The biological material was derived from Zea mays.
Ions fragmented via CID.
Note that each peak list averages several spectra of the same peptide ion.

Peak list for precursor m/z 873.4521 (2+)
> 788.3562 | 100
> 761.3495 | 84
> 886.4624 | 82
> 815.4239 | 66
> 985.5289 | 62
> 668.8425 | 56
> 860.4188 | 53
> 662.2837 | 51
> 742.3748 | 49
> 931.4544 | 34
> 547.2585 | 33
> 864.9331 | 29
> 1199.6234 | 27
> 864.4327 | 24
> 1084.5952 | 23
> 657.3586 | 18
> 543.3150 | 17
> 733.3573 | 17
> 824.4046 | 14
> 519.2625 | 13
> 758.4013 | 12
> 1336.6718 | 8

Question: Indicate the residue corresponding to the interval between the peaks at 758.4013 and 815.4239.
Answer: Observed difference: 57.0226. Matching residue: glycine (G). Residue mass: 57.0215.

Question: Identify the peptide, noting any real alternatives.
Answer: VYFHDVVAGTNPTAVR (prob. 0.99)

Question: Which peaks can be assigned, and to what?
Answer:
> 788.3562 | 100 [unassigned]
> 761.3495 | 84 [b6]
> 886.4624 | 82 [y9]
> 815.4239 | 66 [y8]
> 985.5289 | 62 [y10]
> 668.8425 | 56 [y13 2+]
> 860.4188 | 53 [b7]
> 662.2837 | 51 [b5]
> 742.3748 | 49 [y14 2+]
> 931.4544 | 34 [b8]
> 547.2585 | 33 [b4]
> 864.9331 | 29 [p-NH3 2+]
> 1199.6234 | 27 [y12]
> 864.4327 | 24 [p-H2O 2+]
> 1084.5952 | 23 [y11]
> 657.3586 | 18 [y6]
> 543.3150 | 17 [y5]
> 733.3573 | 17 [a6]
> 824.4046 | 14 [unassigned]
> 519.2625 | 13 [a4]
> 758.4013 | 12 [y7]
> 1336.6718 | 8 [y13]

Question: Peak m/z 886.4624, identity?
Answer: Peak m/z 886.4624 -> y9: the last 9 residues (AGTNPTAVR), charge 1+.

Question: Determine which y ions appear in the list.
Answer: y5, y6, y7, y8, y9, y10, y11, y12, y13 and y14.

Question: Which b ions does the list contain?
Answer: b4, b5, b6, b7 and b8.